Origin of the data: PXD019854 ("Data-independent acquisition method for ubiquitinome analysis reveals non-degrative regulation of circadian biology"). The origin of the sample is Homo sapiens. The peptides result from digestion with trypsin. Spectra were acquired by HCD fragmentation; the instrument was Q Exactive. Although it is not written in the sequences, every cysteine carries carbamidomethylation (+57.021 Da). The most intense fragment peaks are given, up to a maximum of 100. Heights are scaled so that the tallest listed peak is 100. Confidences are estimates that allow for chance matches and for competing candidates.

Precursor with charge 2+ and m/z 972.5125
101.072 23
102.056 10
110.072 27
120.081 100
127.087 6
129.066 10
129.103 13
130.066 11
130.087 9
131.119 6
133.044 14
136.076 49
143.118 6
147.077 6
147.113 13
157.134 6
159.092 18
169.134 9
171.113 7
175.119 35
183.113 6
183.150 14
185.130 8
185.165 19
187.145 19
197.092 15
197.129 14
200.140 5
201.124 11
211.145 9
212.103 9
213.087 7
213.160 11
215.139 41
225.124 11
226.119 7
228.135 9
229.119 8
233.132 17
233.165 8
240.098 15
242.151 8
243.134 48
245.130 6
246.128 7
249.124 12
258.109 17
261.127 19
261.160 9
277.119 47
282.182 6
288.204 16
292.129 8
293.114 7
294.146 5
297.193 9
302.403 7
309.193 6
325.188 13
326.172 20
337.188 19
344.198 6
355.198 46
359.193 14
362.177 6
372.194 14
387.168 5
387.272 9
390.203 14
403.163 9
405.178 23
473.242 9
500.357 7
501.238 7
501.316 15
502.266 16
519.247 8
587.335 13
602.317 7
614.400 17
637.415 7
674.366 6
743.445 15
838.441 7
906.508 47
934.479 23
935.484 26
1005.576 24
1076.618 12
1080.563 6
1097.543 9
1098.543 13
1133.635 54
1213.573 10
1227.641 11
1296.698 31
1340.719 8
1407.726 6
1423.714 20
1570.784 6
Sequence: M[Oxidation]LTELLFELHVAATPDK
Certainty: confident, 99%
Modified residues: oxidation on M1; Molecular formula: C88H142N20O27S; Calculated mass: 1943.0074 Da; Precursor mass error: +1.6 ppm; Bond coverage: 9 of 16; Protein: Protein NOXP20 (FAM114A1, Q8IWE2); Protein positions: 368-384; Protein's organism: Homo sapiens
Fragment ions: {"Imm-F": 120.081, "Imm-H": 110.072, "b2": 261.127, "a2": 233.132, "y3": 359.193, "b2-CH4SO": 197.129, "y1-H2O": 129.103, "y1": 147.113, "y11": 1227.641, "Imm-E": 102.056, "y1-NH3": 130.087, "y12": 1340.719, "y8": 838.441, "y6": 602.317, "y10": 1080.563, "b3": 362.177}
Likely interfering peptide: ELFEQYGAVYEINVLR [z=2] - y1 175.119, b2 243.134, y2 288.204, y3 387.272, b3 390.203, y4 501.316, b4 519.247, y5 614.400, y6 743.445, y7 906.508, y8 1005.576, y9 1076.618, y10 1133.635, y11 1296.698